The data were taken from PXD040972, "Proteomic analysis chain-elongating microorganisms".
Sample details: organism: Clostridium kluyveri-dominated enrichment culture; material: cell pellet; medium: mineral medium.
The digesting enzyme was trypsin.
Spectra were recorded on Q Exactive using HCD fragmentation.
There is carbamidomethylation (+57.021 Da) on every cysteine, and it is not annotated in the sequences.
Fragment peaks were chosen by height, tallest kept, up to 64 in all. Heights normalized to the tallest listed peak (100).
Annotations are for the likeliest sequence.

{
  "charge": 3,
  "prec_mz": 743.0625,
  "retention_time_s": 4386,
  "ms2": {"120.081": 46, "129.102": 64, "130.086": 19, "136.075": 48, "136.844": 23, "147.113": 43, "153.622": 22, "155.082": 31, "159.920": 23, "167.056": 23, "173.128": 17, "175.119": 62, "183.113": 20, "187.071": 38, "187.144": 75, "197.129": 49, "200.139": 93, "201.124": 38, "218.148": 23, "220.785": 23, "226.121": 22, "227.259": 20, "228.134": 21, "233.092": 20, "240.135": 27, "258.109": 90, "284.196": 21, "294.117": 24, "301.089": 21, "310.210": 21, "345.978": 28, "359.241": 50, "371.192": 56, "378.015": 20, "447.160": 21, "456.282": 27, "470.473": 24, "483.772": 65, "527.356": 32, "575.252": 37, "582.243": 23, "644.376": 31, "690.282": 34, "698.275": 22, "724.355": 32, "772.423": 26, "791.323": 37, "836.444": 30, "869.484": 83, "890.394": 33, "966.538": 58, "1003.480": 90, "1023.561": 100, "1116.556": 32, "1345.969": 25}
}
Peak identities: 1023.561 y10 | 869.484 y8 | 483.772 y9^2+ | 175.119 y1 | 966.538 y9 | 359.241 y3 | 644.376 y6 | 240.135 b2-H2O | 772.423 b8
Likeliest peptide: EKVGGTVTVVSM[+15.9949]GPPQAVDALR (confidence 90%)
PTMs: oxidation on M12
Matched intensity: 24%
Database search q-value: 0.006
Measured neutral mass: 2226.166 Da
Probably mixed in: DAALILVTDGDNNR [z=2] - 187.071 b2 | 258.109 b3 | 371.192 b4 | 575.252 y5 | 690.282 y6 | 791.323 y7 | 890.394 y8 | 1003.480 y9